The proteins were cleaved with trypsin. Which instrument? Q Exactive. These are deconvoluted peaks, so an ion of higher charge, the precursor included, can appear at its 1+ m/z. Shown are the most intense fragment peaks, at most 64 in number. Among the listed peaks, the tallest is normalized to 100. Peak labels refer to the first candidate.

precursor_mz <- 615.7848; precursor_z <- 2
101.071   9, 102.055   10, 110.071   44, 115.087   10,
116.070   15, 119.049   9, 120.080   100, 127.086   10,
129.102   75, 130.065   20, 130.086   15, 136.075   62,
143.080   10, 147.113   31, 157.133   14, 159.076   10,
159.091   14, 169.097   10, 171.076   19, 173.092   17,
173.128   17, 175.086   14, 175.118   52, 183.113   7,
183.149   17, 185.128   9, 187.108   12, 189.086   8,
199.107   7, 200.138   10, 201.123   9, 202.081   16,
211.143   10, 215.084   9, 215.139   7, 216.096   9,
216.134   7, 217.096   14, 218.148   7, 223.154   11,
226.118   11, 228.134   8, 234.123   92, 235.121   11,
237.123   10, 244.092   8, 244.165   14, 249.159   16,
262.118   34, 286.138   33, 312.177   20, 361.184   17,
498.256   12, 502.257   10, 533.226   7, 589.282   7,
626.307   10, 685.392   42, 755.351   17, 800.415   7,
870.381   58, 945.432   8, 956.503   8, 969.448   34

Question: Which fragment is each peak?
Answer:
- 101.071: immonium Q
- 102.055: immonium E
- 110.071: immonium H
- 120.080: immonium F
- 159.091: immonium W
- 175.118: y1
- 234.123: a2
- 262.118: b2
- 312.177: y2
- 361.184: b3
- 498.256: y3
- 626.307: y4
- 755.351: y5
- 870.381: y6
- 969.448: y7

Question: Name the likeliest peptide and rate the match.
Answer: NFVDEQWHR
Conf.: 99%
Also possible: none in contention